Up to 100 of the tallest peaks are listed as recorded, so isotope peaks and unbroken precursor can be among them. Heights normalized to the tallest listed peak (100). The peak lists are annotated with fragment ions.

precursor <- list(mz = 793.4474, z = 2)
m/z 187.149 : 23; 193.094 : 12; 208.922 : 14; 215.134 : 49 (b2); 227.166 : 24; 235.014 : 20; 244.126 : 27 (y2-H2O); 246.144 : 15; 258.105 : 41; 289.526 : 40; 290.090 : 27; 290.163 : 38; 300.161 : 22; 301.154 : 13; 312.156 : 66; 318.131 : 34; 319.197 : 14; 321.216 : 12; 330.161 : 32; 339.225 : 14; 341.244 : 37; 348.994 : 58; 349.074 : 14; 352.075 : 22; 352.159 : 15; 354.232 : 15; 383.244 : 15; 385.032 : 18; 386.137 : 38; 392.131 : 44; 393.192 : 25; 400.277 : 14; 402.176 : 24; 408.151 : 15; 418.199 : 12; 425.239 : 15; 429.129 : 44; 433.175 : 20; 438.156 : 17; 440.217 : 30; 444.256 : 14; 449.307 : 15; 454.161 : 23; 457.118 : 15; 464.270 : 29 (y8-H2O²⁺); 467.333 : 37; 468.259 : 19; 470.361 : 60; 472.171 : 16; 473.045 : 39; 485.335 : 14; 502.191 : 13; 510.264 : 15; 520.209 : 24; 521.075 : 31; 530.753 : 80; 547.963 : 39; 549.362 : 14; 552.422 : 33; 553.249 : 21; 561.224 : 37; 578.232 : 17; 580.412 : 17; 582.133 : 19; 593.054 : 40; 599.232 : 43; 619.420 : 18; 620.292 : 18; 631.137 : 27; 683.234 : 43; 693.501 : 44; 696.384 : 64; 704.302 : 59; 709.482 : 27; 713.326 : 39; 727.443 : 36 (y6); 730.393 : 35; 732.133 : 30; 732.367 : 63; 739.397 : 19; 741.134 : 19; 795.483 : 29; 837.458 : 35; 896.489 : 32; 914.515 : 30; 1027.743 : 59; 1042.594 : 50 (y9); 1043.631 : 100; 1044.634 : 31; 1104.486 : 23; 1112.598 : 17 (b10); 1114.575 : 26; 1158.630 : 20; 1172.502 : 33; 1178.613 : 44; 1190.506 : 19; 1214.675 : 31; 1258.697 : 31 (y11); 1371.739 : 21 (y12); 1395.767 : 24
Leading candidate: TLLTDPAFRPLVDK
Confidence in the match: 0.90
Modifications: none
Elemental formula: C73H120N18O21
Monoisotopic mass: 1584.8875 Da
Mass error: -4.6 ppm
Intensity explained: 9%
Precursor neutral mass: 1584.880 Da
Residues the ladder does not order: T1-L2, T4-D5, P6-F8, R9-P10, L11-K14

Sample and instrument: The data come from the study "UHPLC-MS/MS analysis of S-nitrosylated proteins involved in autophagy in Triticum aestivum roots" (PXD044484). Sample species: Triticum aestivum. The study examines protein S-nitrosylation in wheat roots during induced autophagy. Roots were incubated in water (control), antimycin A, potassium nitrite or S-nitrosoglutathione, and gel bands reacting with anti-S-nitrosocysteine antibodies were cut and identified by bottom-up proteomics. Conditions of this sample: strain: Kazanskaya Yubileinaya; material: root tips; extract: water-soluble proteins, in-gel trypsin digest of excised gel band. Digestion enzyme: trypsin. The spectra were recorded on timsTOF Pro 2.